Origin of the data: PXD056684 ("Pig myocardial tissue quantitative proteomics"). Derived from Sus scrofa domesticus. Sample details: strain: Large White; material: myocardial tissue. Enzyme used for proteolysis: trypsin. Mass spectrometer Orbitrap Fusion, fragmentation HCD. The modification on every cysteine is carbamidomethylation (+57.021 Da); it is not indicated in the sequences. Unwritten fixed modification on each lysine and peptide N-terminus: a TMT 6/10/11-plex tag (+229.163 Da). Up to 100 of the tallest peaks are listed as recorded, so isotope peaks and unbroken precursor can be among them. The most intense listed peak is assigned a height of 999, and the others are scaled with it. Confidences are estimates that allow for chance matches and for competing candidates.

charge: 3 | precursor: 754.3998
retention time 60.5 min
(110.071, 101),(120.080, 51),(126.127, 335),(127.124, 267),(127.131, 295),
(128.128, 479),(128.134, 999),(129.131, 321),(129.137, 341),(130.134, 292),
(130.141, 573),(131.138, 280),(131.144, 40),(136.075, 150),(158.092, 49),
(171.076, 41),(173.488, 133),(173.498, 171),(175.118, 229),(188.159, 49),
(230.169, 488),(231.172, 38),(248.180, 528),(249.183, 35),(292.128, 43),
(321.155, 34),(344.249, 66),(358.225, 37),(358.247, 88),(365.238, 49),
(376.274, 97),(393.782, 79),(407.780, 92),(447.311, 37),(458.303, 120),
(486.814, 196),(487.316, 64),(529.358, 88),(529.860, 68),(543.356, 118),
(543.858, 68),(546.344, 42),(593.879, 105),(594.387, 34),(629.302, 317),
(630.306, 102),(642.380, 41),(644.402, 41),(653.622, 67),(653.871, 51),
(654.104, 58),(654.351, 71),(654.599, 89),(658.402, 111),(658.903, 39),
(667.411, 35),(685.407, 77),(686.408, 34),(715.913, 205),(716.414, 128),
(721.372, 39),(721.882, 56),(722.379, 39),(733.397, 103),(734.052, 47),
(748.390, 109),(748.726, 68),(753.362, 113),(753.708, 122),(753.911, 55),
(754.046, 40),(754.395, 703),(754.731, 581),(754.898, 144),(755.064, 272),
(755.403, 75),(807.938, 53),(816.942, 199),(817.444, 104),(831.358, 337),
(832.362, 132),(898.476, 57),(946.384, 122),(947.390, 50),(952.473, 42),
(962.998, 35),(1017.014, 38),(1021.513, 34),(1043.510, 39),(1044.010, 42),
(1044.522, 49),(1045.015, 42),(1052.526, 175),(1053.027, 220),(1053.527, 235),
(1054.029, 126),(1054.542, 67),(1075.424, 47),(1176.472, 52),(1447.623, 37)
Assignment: QKVTGLTEN(+0.98)SDYQYR
Match probability: 0.99
Modifications: deamidation on N9; Error: +1.5 ppm; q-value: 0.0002; Residues the ladder does not order: S10-D11, Q13-Y14
Peak assignments:
- 175.118: y1
- 629.302: y4
- 831.358: y6
- 946.384: y7
- 1075.424: y8
- 1176.472: y9
- 1447.623: y12
- 952.473: y14 2+
- 358.225: b1
- 358.247: b2 2+
- 407.780: b3 2+
- 458.303: b4 2+
- 486.814: b5 2+
- 543.356: b6 2+
- 593.879: b7 2+
- 658.402: b8 2+
- 715.913: b9 2+
- 816.942: b11 2+
- 898.476: b12 2+
- 158.092: y1-NH3
- 321.155: y2-NH3
- 807.938: b11-H2O 2+
- 748.390: precursor-H2O 3+
- 754.395: precursor 3+
- 292.128: YQ internal
- 136.075: imm(Y)
- 230.169: whole tag
- 126.127: tag reporter
- 127.124: tag reporter
- 127.131: tag reporter
- 128.128: tag reporter
- 128.134: tag reporter
- 129.131: tag reporter
- 129.137: tag reporter
- 130.134: tag reporter
- 130.141: tag reporter
- 131.138: tag reporter
- 131.144: tag reporter
- 231.172: whole tag 13C
- 487.316: b5 2+ 13C
- 543.858: b6 2+ 13C
- 630.306: y4 13C
- 658.903: b8 2+ 13C
- 716.414: b9 2+ 13C
- 748.726: precursor-H2O 3+ 13C
- 754.731: precursor 3+ 13C
- 755.064: precursor 3+ 13C2
- 755.403: precursor 3+ 13C3
- 817.444: b11 2+ 13C
- 832.362: y6 13C
- 947.390: y7 13C